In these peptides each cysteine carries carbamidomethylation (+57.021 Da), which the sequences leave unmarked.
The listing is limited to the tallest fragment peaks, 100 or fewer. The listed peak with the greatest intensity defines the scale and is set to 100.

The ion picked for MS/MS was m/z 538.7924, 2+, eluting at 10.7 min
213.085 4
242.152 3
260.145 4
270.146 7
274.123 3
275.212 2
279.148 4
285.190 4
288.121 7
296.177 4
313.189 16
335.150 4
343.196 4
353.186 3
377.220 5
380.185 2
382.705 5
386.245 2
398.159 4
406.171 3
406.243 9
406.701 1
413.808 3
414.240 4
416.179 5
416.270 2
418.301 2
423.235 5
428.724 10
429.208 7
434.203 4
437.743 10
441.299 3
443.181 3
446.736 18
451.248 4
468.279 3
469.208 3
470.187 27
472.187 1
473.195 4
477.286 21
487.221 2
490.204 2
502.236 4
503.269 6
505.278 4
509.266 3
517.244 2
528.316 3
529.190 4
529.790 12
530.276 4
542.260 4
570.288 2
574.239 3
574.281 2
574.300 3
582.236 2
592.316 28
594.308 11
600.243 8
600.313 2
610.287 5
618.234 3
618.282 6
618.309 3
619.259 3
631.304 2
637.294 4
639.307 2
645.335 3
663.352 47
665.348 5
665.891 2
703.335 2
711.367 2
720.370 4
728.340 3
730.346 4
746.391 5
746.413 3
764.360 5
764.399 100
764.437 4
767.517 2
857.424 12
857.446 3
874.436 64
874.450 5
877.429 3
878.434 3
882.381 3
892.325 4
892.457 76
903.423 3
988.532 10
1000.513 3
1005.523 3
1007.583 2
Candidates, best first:
* AIQTADAMKK (prob. 99%)
Modified residues: none
Chemical formula: C45H81N13O15S
Calculated monoisotopic mass: 1075.5696 Da
Bonds covered: 8 of 9
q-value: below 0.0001
From protein: Urease subunit alpha 2 (ureC2, Q57CE8)
Protein's organism: Brucella abortus
Order not fixed by the main ion series: none
Assignments:
242.15: internal IQ
260.15: internal MK
275.21: y2
285.19: a3
288.12: internal TAD
313.19: b3
343.20: internal IQT
382.71: y7^2
406.24: y3
414.24: b4
416.18: internal QTAD
446.74: y8^2
477.29: y4
503.27: y9^2
529.79: p-18^2
530.28: p-17^2
574.30: y5-18
592.32: y5
645.34: y6-18
663.35: y6
746.39: y7-18
764.40: y7
874.45: y8-18
892.46: y8
988.53: y9-17
1005.52: y9

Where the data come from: The sample derives from Brucella abortus. The study characterises Mpc, a lipid transport complex with homology to the Mla and Pqi systems, in Brucella abortus, looking at its roles in envelope stress tolerance, macrophage survival and outer membrane vesicle lipid composition. This proteomics dataset is a Strep-tag pull-down of MpcA from a strain carrying chromosomal MpcA-StrepTag, used to identify its interaction partners. Experimental condition: material: cell lysate; extract: Strep-tag affinity pull-down of MpcA (MagStrep XT beads). Proteins were proteolysed with trypsin. Recorded on timsTOF Pro.